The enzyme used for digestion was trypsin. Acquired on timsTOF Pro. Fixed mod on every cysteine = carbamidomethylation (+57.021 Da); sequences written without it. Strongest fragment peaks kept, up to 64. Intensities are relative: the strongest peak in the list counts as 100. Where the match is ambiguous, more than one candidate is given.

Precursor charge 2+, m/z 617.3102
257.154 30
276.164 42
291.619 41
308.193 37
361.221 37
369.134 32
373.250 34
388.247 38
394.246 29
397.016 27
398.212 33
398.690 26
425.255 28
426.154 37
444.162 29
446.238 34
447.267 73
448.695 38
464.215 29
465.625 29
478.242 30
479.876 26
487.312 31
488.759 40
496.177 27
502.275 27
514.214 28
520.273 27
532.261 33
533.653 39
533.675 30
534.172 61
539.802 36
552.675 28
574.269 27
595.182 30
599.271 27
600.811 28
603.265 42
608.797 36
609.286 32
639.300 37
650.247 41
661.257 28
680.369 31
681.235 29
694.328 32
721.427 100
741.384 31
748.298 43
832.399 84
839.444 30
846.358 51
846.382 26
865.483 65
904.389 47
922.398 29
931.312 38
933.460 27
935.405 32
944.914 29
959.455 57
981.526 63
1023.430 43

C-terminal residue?
Lysine (K)

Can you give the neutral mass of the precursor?
1232.606 Da = 2 × (m/z − 1.00728).

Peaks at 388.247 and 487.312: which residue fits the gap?
Spacing 99.065 -> valine (V), residue mass 99.068.

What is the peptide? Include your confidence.
(pyro)-QEQGSPHVLQK (confidence 98%)

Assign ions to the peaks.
{"388.247": "y3+", "487.312": "y4+", "721.427": "y6+", "361.221": "y6++", "865.483": "y8+", "369.134": "b3+", "426.154": "b4+", "846.382": "b8+", "959.455": "b9+", "488.759": "y9-NH3++", "496.177": "b5-NH3+", "608.797": "precursor-NH3++"}

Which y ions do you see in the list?
y3, y4, y6 and y8.